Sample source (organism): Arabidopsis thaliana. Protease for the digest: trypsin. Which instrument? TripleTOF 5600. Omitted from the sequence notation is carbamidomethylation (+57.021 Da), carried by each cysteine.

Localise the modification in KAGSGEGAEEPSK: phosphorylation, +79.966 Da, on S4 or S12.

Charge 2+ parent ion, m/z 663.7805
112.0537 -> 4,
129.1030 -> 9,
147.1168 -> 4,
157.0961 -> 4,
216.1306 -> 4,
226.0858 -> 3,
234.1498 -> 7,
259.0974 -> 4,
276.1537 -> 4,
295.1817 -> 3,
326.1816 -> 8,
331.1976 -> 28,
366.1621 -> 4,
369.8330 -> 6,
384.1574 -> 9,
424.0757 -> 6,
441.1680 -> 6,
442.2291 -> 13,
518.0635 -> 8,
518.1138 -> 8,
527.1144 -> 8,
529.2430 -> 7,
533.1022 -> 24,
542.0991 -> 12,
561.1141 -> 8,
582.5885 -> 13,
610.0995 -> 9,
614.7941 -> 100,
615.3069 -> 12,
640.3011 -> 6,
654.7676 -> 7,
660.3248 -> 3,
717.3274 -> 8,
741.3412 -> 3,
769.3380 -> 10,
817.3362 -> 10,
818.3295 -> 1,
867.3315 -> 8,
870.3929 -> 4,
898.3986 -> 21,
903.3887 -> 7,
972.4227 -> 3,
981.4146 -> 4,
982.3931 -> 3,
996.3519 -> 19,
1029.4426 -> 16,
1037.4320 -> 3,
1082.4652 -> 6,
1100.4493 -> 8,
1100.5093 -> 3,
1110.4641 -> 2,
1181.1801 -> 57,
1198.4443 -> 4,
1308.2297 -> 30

Localized to S4: KAGS(ph)GEGAEEPSK. What is seen for y3 at 331.1976, y7 at 717.3274 and b10 at 996.3519 fits S4 and does not fit S12.

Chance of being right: 99%
Peak annotations: y2-H2O = 216.13 | b4-H3PO4 = 326.18 | y3 = 331.20 | y4-H2O = 442.23 | prec-H3PO4++ = 614.79 | b8-H3PO4 = 640.30 | prec-H2O++ = 654.77 | y6 = 660.32 | y7 = 717.33 | b9-H3PO4 = 769.34 | b9 = 867.33 | b10-H3PO4 = 898.40 | y9 = 903.39 | y10-H3PO4 = 972.42 | b10 = 996.35 | y11-H3PO4 = 1029.44 | b12-H3PO4 = 1082.47 | y12-H3PO4 = 1100.45 | y12 = 1198.44